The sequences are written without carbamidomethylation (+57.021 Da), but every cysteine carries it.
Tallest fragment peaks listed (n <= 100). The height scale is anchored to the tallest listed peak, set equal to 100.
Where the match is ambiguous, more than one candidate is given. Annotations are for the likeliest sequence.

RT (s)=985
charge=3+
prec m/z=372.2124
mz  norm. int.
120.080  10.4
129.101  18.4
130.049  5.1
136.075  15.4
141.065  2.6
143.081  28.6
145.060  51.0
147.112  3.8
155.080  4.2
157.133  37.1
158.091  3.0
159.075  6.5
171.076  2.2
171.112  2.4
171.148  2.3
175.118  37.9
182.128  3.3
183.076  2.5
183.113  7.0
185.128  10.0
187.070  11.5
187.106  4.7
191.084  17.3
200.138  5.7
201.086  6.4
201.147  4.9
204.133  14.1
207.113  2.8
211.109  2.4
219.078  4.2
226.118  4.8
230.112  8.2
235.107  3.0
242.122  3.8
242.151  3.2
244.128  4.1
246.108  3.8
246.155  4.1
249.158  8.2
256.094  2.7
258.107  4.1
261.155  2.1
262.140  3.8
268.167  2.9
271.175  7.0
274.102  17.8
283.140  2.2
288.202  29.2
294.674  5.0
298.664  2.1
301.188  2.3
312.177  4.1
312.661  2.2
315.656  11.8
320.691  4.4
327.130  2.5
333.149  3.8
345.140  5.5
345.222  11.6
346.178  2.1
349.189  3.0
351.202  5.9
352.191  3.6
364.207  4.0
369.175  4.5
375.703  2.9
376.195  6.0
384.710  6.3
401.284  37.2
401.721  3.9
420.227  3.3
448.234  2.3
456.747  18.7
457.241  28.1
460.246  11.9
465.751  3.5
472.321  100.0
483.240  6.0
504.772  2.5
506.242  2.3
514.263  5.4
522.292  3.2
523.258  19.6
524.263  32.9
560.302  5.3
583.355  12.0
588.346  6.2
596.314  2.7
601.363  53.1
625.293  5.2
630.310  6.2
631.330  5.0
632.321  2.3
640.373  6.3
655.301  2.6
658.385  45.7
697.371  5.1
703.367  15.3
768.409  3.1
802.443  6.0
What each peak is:
175.12 y1
246.16 y2
345.22 y3
460.25 y4
588.35 y5
294.67 y5++
703.37 y6
352.19 y6++
802.44 y7
401.72 y7++
465.75 y8++
522.29 y9++
185.13 b2
158.09 y1-NH3
456.75 y8-H2O++
457.24 y8-NH3++
157.13 a2
Putative IDs: {"ALQVDKDVAR": 0.99}
Formula: C47H83N15O16
Error: +1.0 ppm
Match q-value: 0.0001
From protein: ATP-binding cassette sub-family D member 4 (pmp-3, F5GUC6)
Location: 546-555
Protein's organism: Caenorhabditis elegans

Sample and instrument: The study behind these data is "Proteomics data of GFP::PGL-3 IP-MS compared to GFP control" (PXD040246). Organism of origin: Caenorhabditis elegans. Recorded for this sample: material: embryos; treatment: heat stress (26 °C); extract: GFP-Trap immunoprecipitation. The digest was prepared with trypsin. MS/MS on Orbitrap Exploris 480, fragmentation by HCD.